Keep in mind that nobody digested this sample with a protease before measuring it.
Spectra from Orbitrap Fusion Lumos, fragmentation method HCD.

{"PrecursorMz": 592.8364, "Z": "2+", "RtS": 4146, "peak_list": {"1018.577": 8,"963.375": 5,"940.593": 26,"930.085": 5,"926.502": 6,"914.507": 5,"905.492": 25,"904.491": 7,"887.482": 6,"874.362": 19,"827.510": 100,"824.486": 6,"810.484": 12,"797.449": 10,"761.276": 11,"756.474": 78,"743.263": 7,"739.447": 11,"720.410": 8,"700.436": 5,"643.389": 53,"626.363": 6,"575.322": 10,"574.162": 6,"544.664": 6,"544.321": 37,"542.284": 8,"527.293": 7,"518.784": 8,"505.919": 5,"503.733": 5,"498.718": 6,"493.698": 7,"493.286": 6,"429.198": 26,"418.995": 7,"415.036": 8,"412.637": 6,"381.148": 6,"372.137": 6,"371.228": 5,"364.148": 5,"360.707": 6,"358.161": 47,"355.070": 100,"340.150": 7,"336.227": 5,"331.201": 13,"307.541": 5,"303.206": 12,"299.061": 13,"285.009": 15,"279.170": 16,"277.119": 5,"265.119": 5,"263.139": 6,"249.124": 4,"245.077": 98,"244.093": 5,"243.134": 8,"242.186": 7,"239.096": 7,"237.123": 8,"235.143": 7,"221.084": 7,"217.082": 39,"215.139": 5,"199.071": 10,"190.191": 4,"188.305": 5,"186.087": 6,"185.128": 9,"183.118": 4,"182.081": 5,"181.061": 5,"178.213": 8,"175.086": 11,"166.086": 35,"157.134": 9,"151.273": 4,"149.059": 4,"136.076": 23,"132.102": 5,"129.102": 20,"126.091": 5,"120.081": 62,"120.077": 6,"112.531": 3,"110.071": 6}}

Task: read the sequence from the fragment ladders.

The precursor appears at m/z 592.8364 with charge 2+; its neutral mass is 1183.658 Da.

y ions, from the C-terminus, starting at water plus a proton (19.018):
y1 132.102: +113.084 = L/I
y(n) 544.321: +412.219 = a gap (residues unknown)
y(n) 643.389: +99.068 = V
y(n) 756.474: +113.085 = L/I
y(n) 827.510: +71.036 = A
y(n) 940.593: +113.083 = L/I
End of the y ladder to MH+: 244.07 = tentatively D + E, or M(+15.99) + P, order unknown

Take a proton (1.007) as the start and read the b series from the N-terminus:
b2 245.077: +244.070 = tentatively D + E, or M(+15.99) + P, order unknown
b3 358.161: +113.084 = L/I
b4 429.198: +71.037 = A
b5 542.284: +113.086 = L/I
b7 797.449: +255.165 = tentatively R + V, order unknown
From the final b ion to the full peptide (MH+, water subtracted): 369.21 = a gap (residues unknown)

Between the cleavages of b 797.449 and y 544.321, by the precursor mass: 156.10 = R
Between the cleavages of b 797.449 and y 132.102, by the precursor mass: 256.12 = possibly Q + Q

Combined: {244.070}LALVR{256.12}L. These steps give only the mass of each gap. Any L could be I.

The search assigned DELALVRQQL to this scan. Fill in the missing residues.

244.070: DE, 244.070 by calculation
256.12: QQ, 256.117 by calculation
The peptide's calculated mass is 1183.656 Da.

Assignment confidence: 99%
Annotation:
  132.102 y1
  157.134 int(LA-CO)
  185.128 int(LA)
  217.082 a2
  243.134 y2-NH3
  245.077 b2
  340.150 b3-H2O
  358.161 b3
  429.198 b4
  527.293 b9²⁺
  542.284 b5
  544.321 y4
  626.363 y5-NH3
  643.389 y5
  739.447 y6-NH3
  756.474 y6
  797.449 b7
  810.484 y7-NH3
  827.510 y7
  940.593 y8